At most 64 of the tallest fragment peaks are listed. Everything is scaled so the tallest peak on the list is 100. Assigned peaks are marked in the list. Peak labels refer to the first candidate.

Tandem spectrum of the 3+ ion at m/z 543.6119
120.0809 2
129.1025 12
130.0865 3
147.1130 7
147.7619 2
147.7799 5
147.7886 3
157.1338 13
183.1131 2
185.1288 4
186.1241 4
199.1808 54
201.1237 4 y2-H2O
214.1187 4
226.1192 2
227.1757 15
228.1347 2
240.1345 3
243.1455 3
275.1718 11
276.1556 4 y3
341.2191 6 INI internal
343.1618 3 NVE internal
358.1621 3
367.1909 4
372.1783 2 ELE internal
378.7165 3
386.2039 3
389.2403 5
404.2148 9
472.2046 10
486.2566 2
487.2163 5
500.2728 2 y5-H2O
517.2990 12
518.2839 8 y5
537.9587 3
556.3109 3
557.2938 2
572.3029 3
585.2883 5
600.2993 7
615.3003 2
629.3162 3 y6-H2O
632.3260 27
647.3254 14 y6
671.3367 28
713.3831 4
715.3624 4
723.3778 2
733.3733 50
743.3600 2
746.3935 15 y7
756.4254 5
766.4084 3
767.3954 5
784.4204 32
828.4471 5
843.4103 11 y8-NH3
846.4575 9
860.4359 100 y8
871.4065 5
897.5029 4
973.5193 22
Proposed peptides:
- [Acetyl]-W[Oxidation]INISPNVELEGLS | confident, 99%
Mods: acetylation on the N-terminus and oxidation on W1; Precursor mass error: +2.8 ppm; Cleavages seen: 5 of 13; Measured neutral mass: 1627.814 Da; Residues whose order the peaks leave open: W1-P6, L10-E11, G12-S14

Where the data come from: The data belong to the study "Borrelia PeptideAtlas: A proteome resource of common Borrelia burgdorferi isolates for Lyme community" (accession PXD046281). The sample was prepared from Borreliella burgdorferi. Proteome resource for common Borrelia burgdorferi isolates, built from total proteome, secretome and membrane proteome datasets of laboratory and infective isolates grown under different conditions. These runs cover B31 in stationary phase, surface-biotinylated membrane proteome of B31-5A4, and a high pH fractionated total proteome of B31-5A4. Experimental condition: run type: fraction series; strain: B31-5A4; extract: total proteome, high pH reversed-phase fractionation; fraction: fraction 8.